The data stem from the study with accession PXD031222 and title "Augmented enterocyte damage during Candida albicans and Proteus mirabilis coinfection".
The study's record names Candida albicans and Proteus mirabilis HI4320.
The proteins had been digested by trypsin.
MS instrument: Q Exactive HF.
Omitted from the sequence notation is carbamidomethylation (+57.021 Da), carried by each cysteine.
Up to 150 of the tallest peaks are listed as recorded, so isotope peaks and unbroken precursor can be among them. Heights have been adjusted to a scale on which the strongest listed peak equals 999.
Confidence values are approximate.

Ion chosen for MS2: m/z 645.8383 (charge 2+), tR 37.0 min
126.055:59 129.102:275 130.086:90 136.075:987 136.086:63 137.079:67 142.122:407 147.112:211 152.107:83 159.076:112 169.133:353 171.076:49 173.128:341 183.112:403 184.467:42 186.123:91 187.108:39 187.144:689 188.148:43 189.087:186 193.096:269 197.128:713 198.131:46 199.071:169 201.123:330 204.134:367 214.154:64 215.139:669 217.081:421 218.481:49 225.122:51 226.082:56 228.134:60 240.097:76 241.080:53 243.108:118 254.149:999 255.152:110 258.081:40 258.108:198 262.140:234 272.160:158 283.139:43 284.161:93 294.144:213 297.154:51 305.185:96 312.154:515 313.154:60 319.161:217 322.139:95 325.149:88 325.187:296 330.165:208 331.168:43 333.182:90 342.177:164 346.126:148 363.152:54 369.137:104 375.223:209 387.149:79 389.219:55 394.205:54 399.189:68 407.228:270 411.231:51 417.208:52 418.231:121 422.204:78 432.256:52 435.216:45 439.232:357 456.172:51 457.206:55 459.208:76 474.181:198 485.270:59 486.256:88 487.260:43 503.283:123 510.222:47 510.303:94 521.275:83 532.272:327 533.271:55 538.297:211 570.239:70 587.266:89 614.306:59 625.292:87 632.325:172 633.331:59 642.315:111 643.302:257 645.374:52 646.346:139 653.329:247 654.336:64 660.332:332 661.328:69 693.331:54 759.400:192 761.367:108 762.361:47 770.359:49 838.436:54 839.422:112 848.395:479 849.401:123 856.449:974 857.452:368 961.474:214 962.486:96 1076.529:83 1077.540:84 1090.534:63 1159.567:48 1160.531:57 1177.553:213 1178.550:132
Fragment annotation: 147.112 y1, 204.134 y2, 319.161 y3, 418.231 y4, 660.332 y6, 856.449 y8, 1076.529 y10, 215.139 b2, 272.160 b3, 435.216 b4, 532.272 b5, 759.400 b7, 129.102 y1-H2O, 130.086 y1-NH3, 186.123 y2-H2O, 187.108 y2-NH3, 642.315 y6-H2O, 643.302 y6-NH3, 838.436 y8-H2O, 839.422 y8-NH3, 1159.567 y11-H2O, 197.128 b2-H2O, 254.149 b3-H2O, 417.208 b4-H2O, 187.144 a2, 407.228 a4, 159.076 TG internal, 228.134 VQ internal, 243.108 QN internal, 322.139 TGY internal, 325.187 PVQ internal, 342.177 VQN internal, 439.232 PVQN internal, 457.206 QNVD internal, 538.297 PVQNV internal, 136.075 Imm-Y, 137.079 Imm-Y+i, 188.148 a2+i, 198.131 b2-H2O+i, 255.152 b3-H2O+i, 533.271 b5+i, 857.452 y8+i, 1077.540 y10+i
Matches:
* ITGYPVQNVDGK (near certain, 99%)
Mods: none; Molecular formula: C57H91N15O19; Mass error: +0.4 ppm; Explained intensity: 52%; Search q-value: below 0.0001; Protein match: Flagellar hook protein FlgE (flgE, B4EYN6); Location: 116-127; Taxon: Proteus mirabilis; Precursor neutral mass: 1289.662 Da
Likely co-fragmented peptide: ISELSEEQIDK, charge 2, m/z 645.82; its peaks: 201.123 b2, 262.140 y2, 330.165 b3, 375.223 y3, 503.283 y4, 632.325 y5, 761.367 y6, 848.395 y7, 1177.553 y10